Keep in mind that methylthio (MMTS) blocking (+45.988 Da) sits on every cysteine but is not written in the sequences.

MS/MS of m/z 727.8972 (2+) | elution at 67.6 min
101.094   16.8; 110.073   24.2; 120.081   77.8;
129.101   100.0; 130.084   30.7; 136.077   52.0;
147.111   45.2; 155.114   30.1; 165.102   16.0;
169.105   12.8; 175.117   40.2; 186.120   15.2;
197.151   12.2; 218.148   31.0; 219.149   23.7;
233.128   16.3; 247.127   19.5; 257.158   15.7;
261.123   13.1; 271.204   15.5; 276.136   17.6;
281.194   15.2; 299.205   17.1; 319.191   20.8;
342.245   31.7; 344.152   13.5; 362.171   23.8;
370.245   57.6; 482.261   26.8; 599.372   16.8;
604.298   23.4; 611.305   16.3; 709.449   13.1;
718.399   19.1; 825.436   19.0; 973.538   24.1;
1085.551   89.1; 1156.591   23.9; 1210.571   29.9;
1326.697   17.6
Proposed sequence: KGLAPYTLEYTAK (99%)
Modifications: none | Formula: C68H107N15O20 | Theoretical neutral mass: 1453.7817 Da | Bond coverage: 8 of 12 | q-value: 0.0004 | From protein: Periplasmic nitrate reductase (napA, A8FLJ3) | Residues: 368-380
Ions assigned: y1-H2O 129.101, immonium Y 136.077, y1 147.111, y2 218.148, int(PY-CO) 233.128, int(PY) 261.123, b3-H2O 281.194, b3 299.205, int(PYT) 362.171, b4 370.245, y4 482.261, int(PYTLE) 604.298, y5 611.305, y7 825.436, b9 973.538, y9 1085.551, y10 1156.591, y12 1326.697

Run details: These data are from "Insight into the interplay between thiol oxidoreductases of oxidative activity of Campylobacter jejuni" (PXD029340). Sampled organism(s): Campylobacter jejuni subsp. jejuni 81116. Conditions of this sample: strain: 81116; genome: CP000814; material: cells; extract: periplasmic proteins (osmotic shock, TCA precipitation); medium: BHI with 5% fetal bovine serum; time: 16-18 h; setting: microaerobic, 37 °C. Enzymatic digestion was performed using trypsin. The instrument in this experiment was Q Exactive.